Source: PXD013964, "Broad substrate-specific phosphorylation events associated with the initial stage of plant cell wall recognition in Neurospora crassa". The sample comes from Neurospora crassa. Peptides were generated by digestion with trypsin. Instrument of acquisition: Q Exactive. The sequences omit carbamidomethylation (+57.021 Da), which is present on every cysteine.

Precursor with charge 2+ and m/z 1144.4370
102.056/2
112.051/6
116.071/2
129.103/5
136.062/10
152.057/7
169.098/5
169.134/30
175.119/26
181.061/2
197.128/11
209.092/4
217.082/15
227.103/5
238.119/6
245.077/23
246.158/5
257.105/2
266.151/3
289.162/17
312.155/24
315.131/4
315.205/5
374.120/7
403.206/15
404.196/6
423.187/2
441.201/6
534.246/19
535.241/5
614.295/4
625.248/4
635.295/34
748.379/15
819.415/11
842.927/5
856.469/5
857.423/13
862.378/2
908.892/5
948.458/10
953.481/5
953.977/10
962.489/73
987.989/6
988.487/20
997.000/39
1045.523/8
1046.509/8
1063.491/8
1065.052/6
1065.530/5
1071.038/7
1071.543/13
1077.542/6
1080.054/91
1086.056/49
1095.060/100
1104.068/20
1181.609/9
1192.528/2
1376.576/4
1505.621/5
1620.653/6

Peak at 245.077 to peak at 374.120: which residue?
Peak-to-peak difference 129.043; matches glutamate (E), residue mass 129.043.

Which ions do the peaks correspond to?
y1 +R 175.12 | y3 +GG 289.16 | y4 +N 403.21 | y5 +M 534.25 | y6 +T 635.30 | y7 +L 748.38 | y8 +A 819.42 | y9 +E 948.46 | y10 +D 1063.49 | y11 +E 1192.53 | b2 +DE 245.08 | b3 +E 374.12 | y13-H3PO4 1376.58 | y14-H3PO4 1505.62 | y15-H3PO4 1620.65 | y17-H3PO4^2+ 908.89 | a2 217.08 | internal-PVD 312.16 | internal-EPVD 441.20 | Imm-E 102.06

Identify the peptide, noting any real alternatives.
DEEPVDES[Phospho]DEDEALTMNGGR
Match probability: 0.90
Other contenders: none

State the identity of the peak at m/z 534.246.
The peak at m/z 534.246 comes from y5, that is, the last 5 residues (MNGGR), charge 1+.

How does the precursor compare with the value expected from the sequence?
The m/z should be 1144.4308 in theory, so the error is +5.4 ppm.

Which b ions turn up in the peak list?
b2 and b3.